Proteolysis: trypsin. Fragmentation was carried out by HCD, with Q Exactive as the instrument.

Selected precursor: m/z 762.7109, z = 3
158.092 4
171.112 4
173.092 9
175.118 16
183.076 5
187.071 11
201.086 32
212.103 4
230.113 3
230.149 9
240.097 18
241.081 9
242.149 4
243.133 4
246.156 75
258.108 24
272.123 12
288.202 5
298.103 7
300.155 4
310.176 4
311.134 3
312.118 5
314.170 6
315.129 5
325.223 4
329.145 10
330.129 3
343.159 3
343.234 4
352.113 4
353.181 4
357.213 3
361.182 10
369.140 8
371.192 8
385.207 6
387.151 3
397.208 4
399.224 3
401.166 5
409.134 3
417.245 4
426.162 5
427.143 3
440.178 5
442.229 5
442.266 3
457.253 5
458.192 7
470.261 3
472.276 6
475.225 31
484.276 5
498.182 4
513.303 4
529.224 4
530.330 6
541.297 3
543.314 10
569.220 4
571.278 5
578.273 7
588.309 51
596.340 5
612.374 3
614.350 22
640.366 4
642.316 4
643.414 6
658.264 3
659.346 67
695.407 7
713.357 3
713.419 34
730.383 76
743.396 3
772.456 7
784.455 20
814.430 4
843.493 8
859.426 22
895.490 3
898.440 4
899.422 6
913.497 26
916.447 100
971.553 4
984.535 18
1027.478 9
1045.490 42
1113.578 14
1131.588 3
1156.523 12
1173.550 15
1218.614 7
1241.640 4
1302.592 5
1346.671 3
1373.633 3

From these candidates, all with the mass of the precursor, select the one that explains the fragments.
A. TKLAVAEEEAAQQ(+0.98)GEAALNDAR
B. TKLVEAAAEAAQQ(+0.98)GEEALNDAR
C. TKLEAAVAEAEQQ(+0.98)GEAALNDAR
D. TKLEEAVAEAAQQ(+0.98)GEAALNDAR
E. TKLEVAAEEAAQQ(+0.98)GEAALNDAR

C, which is TKLEAAVAEAEQQ(+0.98)GEAALNDAR. Matching b and y ions: 17 for A, 16 for B, 26 for C, 16 for D and 18 for E.

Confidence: 99%
Labelled peaks:
ion	m/z
y9	916.447
y7	730.383
y2	246.156
y6	659.346
y5	588.309
y10	1045.490
b7	713.419
int EA	201.086
y4	475.225
b9	913.497
int EQ	258.108
b6	614.350
y8	859.426
b8	784.455
int EQ-18	240.097
b10	984.535
y1	175.118
y11	1173.550
b11	1113.578
y11-17	1156.523
int EAA	272.123
int Q(+0.98)G	187.071
y3	361.182
b5	543.314
int AEQ	329.145
int EA-28	173.092
b2	230.149
y10-18	1027.478
int EQQ(+0.98)-18	369.140
int EAAV	371.192
y11-18(2+)	578.273
b7-18	695.407
int LEAA	385.207
b4	472.276
int LEA	314.170
y9-17	899.422
b9(2+)	457.253
y12	1302.592
int AEAE	401.166
int EAE-18	312.118
int QQ(+0.98)G	315.129
y5-17	571.278
int EA-18	183.076
b6-18	596.340
y6-17	642.316
int AAV	242.149
b3	343.234
int AV	171.112
b12	1241.640
int LE	243.133
int VAE	300.155
b3-18	325.223
y9-18	898.440
y1-17	158.092
int EAE	330.129
b9-18	895.490
int EQ-28	230.113
int LND	343.159
y13	1373.633
int EQQ(+0.98)	387.151
int AEQ-18	311.134
int KLEA	442.266
b7(2+)	357.213
y7-17	713.357